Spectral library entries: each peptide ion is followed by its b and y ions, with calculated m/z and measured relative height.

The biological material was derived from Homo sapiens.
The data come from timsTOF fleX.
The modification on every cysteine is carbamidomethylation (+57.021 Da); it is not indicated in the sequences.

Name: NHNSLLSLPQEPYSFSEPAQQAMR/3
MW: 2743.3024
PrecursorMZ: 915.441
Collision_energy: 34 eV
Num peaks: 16
566.268 221 b5
756.351 634 y13²⁺
801.404 471 y7
864.423 96 b15²⁺
879.468 96 b8
884.902 432 y15²⁺
907.939 999 b16²⁺
930.446 596 y8
933.428 269 y16²⁺
972.460 586 b17²⁺
1017.478 202 y9
1020.987 451 b18²⁺
1033.486 500 y18²⁺
1090.028 567 y19²⁺
1104.580 230 b10
1220.082 615 b22²⁺

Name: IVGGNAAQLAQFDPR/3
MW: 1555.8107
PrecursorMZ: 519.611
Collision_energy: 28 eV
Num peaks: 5
846.447 226 y7
974.505 999 y8
1023.558 677 b11
1045.542 467 y9
1116.580 564 y10

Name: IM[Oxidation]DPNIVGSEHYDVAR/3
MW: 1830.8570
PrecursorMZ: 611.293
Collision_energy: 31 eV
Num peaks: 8
473.206 141 b4
859.894 320 y15²⁺
889.416 64 y7
943.455 224 b9
976.448 493 y8
1033.470 999 y9
1072.498 230 b10
1132.538 70 y10

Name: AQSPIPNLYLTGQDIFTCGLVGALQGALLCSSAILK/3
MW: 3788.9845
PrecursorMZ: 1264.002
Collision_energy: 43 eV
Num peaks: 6
984.515 678 b9
1004.581 785 y9
1075.618 178 y10
1097.599 999 b10
1132.639 945 y11
1146.626 821 y22²⁺

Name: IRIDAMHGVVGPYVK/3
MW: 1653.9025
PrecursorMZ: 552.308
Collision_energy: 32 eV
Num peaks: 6
447.734 460 b8²⁺
818.477 779 y8
894.461 280 b8
955.536 240 y9
993.530 999 b9
1092.598 440 b10

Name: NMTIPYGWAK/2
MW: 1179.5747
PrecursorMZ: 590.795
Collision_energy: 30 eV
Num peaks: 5
720.339 333 b6
834.451 666 y7
935.499 999 y8
963.439 159 b8
1066.539 159 y9

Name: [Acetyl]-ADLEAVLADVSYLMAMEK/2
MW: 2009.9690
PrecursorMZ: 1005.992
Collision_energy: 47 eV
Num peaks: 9
722.358 682 y6
885.421 268 y7
940.462 828 b9
972.453 268 y8
1039.531 536 b10
1071.521 585 y9
1126.563 999 b11
1186.548 585 y10
1257.585 950 y11

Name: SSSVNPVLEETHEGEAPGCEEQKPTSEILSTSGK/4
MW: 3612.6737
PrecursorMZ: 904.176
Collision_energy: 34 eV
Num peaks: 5
882.408 999 b17²⁺
913.463 724 b9
974.470 999 y18²⁺
1009.989 376 y19²⁺
1119.589 550 y11

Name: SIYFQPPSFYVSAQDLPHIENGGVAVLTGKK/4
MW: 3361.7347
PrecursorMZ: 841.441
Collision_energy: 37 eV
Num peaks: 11
833.419 441 b7
874.489 470 y17²⁺
920.451 602 b8
929.578 896 y10
938.518 984 y18²⁺
974.037 661 y19²⁺
1017.553 911 y20²⁺
1039.505 999 b18²⁺
1067.520 925 b9
1148.618 867 y22²⁺
1172.663 191 y12

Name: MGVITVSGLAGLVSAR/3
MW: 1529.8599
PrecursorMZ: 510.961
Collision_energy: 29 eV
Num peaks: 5
843.505 186 y9
929.512 880 b10
930.537 999 y10
986.534 542 b11
1130.653 390 y12

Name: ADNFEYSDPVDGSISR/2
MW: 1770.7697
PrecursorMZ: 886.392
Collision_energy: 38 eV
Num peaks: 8
519.289 202 y5
827.321 188 b7
942.348 310 b8
945.464 70 y9
1032.496 999 y10
1138.469 98 b10
1195.559 249 y11
1324.602 61 y12

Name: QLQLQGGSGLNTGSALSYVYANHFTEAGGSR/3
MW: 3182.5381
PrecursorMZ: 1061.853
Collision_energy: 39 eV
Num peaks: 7
965.458 914 y18²⁺
982.532 694 b10
993.969 813 y19²⁺
1044.493 880 y20²⁺
1096.575 813 b11
1101.514 999 y21²⁺
1158.056 847 y22²⁺

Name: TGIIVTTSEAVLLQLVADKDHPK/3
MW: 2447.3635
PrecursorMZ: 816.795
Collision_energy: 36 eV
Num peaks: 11
810.410 319 y7
881.989 410 y16²⁺
932.512 467 y17²⁺
973.520 115 b10
983.036 999 y18²⁺
1032.570 819 y19²⁺
1089.112 410 y20²⁺
1145.654 188 y21²⁺
1150.621 352 y10
1174.165 336 y22²⁺
1185.672 180 b12